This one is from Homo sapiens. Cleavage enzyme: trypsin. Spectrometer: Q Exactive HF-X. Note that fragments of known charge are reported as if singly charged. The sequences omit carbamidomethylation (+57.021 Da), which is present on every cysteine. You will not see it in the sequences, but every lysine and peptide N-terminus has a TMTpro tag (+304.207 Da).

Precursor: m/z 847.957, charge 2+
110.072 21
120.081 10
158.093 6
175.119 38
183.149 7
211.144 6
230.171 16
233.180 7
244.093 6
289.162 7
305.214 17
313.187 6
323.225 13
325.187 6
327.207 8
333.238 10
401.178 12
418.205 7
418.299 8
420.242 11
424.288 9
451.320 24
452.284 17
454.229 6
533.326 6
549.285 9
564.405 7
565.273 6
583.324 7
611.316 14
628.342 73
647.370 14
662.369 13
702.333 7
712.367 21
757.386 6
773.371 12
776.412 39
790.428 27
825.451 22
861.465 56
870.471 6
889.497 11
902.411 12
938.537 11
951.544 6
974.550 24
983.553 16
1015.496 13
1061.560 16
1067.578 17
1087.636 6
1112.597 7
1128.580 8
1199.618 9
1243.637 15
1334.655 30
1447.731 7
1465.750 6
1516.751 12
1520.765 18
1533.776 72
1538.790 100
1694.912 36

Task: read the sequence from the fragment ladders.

Precursor m/z 847.957, charge 2+, neutral mass 1693.899 Da.

y-ion ladder, read starting at the C-terminus, from H2O plus a proton (19.018):
y1 175.119: +156.101 = R
y3 418.205: +243.086 = a gap that could be D + Q, or E + N, or G + W
y5 628.342: +210.137 = a gap that could be L/I + P
y6 757.386: +129.044 = E
y7 870.471: +113.085 = L/I
y8 983.553: +113.082 = L/I
y9 1112.597: +129.044 = E
y10 1243.637: +131.040 = M
Last y ion to MH+: 451.27 = F with the terminal +304.21

b series | from N-terminus | start H+ (1.007):
b1 452.284: +451.277 = F with the terminal +304.21
b2 583.324: +131.040 = M
b3 712.367: +129.043 = E
b4 825.451: +113.084 = L/I
b5 938.537: +113.086 = L/I
b6 1067.578: +129.041 = E

These steps get as far as FMELLE<gap 210.137><gap 243.086>R, leaving the gaps open. Each L may be isoleucine.

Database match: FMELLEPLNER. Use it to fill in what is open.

PL weighs 210.137, for the gap of 210.137.
NE weighs 243.086, for the gap of 243.086.
Peptide mass: 1693.903 Da (calculated).

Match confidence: near certain, 99%
Annotation:
imm F	120.081
y1-NH3	158.093
y1	175.119
cleaved tag	305.214
int. PLN	325.187
y3-NH3	401.178
y3	418.205
a1	424.288
b1	452.284
int. EPLN	454.229
b2	583.324
y5-NH3	611.316
y5	628.342
b3	712.367
y6	757.386
b4	825.451
y7	870.471
b5	938.537
y8	983.553
b6	1067.578
y9	1112.597
y10	1243.637
p	1694.912